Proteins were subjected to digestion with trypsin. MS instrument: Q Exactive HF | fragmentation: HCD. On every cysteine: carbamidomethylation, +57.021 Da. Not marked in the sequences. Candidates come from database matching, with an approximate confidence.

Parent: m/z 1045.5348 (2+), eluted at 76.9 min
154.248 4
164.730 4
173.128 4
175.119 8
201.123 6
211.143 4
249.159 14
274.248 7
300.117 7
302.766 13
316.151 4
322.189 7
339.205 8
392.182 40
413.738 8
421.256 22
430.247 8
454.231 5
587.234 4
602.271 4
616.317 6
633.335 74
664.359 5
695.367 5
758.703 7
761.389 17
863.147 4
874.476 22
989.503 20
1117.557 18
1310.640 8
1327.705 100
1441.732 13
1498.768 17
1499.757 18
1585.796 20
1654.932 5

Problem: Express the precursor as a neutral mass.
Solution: From (m/z − 1.00728) × 2 we get 2089.055 Da.

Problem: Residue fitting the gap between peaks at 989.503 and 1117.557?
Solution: The residue matching the gap of 128.054 is glutamine (Q), residue mass 128.059.

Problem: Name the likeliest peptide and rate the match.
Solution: YLDLSGNPLQDLQPDVFR
Reliability: 99%

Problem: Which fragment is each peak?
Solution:
- internal-LS-CO, 173.128
- y1, 175.119
- internal-LS, 201.123
- internal-PL, 211.143
- a2, 249.159
- internal-DLS, 316.151
- y2, 322.189
- internal-PLQ, 339.205
- b3, 392.182
- y3, 421.256
- internal-PLQD, 454.231
- y5-NH3, 616.317
- y5, 633.335
- y11^2, 664.359
- internal-PLQDLQ, 695.367
- y6, 761.389
- y7, 874.476
- y8, 989.503
- y9, 1117.557
- y11, 1327.705
- y12, 1441.732
- y13, 1498.768
- y14, 1585.796

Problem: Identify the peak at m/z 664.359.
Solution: m/z 664.359 = y11^2; the last 11 residues (PLQDLQPDVFR), charge 2+.